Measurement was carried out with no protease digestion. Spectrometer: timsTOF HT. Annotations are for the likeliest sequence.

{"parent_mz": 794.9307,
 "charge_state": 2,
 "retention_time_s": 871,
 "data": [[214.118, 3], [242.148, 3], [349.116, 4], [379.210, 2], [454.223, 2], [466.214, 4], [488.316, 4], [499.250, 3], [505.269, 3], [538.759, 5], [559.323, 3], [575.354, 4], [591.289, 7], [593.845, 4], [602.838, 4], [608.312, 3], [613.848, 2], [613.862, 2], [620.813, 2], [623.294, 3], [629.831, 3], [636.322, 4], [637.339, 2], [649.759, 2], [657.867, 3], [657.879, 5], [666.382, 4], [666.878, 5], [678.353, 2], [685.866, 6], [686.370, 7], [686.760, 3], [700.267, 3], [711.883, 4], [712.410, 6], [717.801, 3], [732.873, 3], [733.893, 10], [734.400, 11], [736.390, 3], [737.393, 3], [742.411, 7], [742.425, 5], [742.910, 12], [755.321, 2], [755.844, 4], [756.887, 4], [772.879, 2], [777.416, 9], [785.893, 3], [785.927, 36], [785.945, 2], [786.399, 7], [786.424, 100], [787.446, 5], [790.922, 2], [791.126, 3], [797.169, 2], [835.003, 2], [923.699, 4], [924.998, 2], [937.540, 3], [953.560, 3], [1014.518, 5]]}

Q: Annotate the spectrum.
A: {"488.316": "y4+", "575.354": "y5+", "712.410": "y6+", "953.560": "y8+", "666.382": "y11++", "499.250": "b4+", "636.322": "b5+", "1014.518": "b8+", "685.866": "b11++", "742.411": "b12++", "593.845": "y10-NH3++", "657.867": "y11-NH3++", "620.813": "b10-NH3++", "733.893": "b12-NH3++", "608.312": "a5+", "785.927": "p-H2O++", "786.424": "p-NH3++", "242.148": "int(QL)", "379.210": "int(QLH)", "666.878": "y11++ iso1", "686.370": "b11++ iso1", "734.400": "b12-NH3++ iso1", "742.910": "b12++ iso1"}

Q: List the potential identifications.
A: QEQLHQLHSRLIS
Certainty: secure
Also possible: nothing close